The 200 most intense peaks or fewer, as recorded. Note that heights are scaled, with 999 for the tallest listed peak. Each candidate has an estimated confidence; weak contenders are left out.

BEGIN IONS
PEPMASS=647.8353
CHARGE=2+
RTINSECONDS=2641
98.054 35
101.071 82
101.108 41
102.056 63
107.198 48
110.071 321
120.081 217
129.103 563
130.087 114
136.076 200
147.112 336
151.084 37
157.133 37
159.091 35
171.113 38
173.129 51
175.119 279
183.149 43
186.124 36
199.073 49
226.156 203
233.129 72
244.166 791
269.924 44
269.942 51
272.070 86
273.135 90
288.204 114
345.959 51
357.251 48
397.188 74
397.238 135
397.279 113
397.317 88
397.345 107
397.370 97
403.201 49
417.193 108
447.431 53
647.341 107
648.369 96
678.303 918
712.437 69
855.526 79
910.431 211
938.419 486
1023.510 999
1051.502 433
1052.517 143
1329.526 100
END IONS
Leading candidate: RMEFNPYLPK [confident]
Theoretical neutral mass: 1293.6540 Da; Error: +1.6 ppm; Intensity explained: 66%; Bond coverage: 5 of 9; Observed mass: 1293.656 Da; Order not shown by the fragments: R1-E3, F4-N5, P6-Y7
Assignments:
  147.11 y1 +K
  244.17 y2 +P
  357.25 y3 +L
  417.19 b3 +RME
  678.30 b5 +FN
  938.42 b7 +PY
  1051.50 b8 +L
  129.10 y1-H2O
  130.09 y1-NH3
  226.16 y2-H2O
  910.43 a7
  1023.51 a8
  101.11 K immonium
  102.06 E immonium
  120.08 F immonium
  136.08 Y immonium

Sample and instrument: The origin of the sample is Schistosoma mansoni. Experimental condition: material: esophageal fragment; time: adult, 45 days after mouse infection. Proteolytic enzyme: trypsin.